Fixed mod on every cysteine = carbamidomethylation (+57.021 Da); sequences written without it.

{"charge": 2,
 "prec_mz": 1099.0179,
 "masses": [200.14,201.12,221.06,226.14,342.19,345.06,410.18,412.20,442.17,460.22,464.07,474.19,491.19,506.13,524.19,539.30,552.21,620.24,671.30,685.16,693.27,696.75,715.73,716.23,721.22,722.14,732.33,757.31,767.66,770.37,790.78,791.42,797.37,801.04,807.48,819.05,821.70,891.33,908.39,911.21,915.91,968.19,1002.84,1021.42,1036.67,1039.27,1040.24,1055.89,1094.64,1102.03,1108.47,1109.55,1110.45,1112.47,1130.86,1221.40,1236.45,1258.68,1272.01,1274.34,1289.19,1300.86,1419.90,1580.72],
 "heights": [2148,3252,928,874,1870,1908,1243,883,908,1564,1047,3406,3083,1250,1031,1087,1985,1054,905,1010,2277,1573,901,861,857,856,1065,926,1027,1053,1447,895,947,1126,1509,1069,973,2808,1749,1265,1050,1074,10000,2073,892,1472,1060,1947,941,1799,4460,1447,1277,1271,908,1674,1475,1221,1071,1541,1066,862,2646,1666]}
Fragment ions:
491.19  y4
693.27  y6
908.39  y8
1021.42  y9
1108.47  y10
474.19  y4-NH3
891.33  y8-NH3
200.14  a2
1109.55  y10 M+1
Likeliest peptide: NLENFEDNLSITNTTTNEK [90%]
Molecular formula: C91H145N25O38
Calculated monoisotopic mass: 2196.0182 Da
Cleavages seen: 5 of 18
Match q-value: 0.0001
Protein match: Arsenite methyltransferase (Tery_1991, Q113T2)
Residues: 2-20
Residues whose order the peaks leave open: N1-L9, T12-N13, T16-K19

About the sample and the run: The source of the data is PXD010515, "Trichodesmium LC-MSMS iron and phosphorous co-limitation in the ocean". Sample source (organism): Trichodesmium erythraeum IMS101. Cleavage enzyme: trypsin. Spectra were acquired on Orbitrap Fusion. Fragment m/z values are accurate only to about 0.5.